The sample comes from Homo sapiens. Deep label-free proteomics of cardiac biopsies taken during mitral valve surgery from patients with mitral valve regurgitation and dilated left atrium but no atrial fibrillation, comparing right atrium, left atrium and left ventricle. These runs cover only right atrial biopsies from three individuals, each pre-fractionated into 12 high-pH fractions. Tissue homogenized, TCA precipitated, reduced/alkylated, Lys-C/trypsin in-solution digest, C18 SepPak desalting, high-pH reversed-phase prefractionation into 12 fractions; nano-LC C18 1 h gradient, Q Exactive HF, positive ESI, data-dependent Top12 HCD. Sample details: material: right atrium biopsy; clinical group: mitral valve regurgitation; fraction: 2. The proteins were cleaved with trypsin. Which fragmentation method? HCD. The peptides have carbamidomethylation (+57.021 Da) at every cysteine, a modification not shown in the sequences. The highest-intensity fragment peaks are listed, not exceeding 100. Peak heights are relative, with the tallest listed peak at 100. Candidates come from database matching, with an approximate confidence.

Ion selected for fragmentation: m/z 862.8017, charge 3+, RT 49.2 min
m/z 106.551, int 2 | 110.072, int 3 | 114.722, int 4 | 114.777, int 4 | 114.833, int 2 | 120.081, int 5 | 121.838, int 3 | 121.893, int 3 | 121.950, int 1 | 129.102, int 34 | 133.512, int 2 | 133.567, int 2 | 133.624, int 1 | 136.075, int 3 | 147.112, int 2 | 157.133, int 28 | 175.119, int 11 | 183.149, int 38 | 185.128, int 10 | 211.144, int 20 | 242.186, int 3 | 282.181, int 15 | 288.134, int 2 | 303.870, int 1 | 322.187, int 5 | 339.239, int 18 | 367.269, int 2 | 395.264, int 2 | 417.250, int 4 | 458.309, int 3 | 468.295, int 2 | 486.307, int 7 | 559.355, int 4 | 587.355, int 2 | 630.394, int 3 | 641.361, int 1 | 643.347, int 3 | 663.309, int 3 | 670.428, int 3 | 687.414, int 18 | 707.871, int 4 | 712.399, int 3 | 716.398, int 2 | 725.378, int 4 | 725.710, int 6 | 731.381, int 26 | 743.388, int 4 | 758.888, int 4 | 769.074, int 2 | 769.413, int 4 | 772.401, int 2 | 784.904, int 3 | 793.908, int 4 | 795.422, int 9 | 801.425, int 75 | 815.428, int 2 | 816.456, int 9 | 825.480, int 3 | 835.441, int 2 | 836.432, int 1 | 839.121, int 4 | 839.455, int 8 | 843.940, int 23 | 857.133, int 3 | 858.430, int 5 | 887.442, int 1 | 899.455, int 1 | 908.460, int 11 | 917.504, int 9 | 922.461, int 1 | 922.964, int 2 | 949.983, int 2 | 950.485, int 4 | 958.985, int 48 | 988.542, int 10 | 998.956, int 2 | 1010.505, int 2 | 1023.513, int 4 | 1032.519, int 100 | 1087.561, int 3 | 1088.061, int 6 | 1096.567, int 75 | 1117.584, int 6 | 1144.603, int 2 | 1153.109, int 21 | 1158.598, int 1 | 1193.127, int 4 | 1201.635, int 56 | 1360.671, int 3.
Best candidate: ALPIKFTEGLRNEEATEGATAVLR (prob. 99%)
Explained intensity: 80% | Cleavages seen: 20 of 23 | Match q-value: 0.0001 | Protein: Obscurin (OBSCN, Q5VST9) | Position in protein: 3623-3646 | Species: Homo sapiens | Residues the ladder does not order: N12-E13, A21-L23
Peak labels: y19++ = 1032.519 | y20++ = 1096.567 | y22+++ = 801.425 | y22++ = 1201.635 | y18++ = 958.985 | internal LP-CO = 183.149 | a2 = 157.133 | y16++ = 843.940 | y21++ = 1153.109 | internal LP = 211.144 | y7 = 687.414 | internal PIK = 339.239 | b3 = 282.181 | y1 = 175.119 | y17++ = 908.460 | b2 = 185.128 | y10 = 988.542 | y8 = 816.456 | y9 = 917.504 | y23+++ iso1 = 839.455 | internal PIKF = 486.307 | y11 = 1117.584 | y20-NH3++ = 1088.061 | Imm-F = 120.081 | y22-NH3++ = 1193.127 | y5 = 559.355 | y14++ = 758.888 | y19-H2O++ = 1023.513 | y23+++ = 839.121 | y21+++ iso1 = 769.413 | b17++ = 950.485 | y6 = 630.394 | internal IK = 242.186 | y13 = 1360.671 | y4 = 458.309 | b6 = 670.428 | y20-H2O++ = 1087.561 | y21+++ = 769.074 | internal PIKFTE = 716.398 | y18-H2O++ = 949.983 | y21-NH3++ = 1144.603 | b15++ = 835.441 | y15++ = 815.428 | a4 = 367.269 | internal PIKFT = 587.355 | b4 = 395.264 | y17-H2O++ = 899.455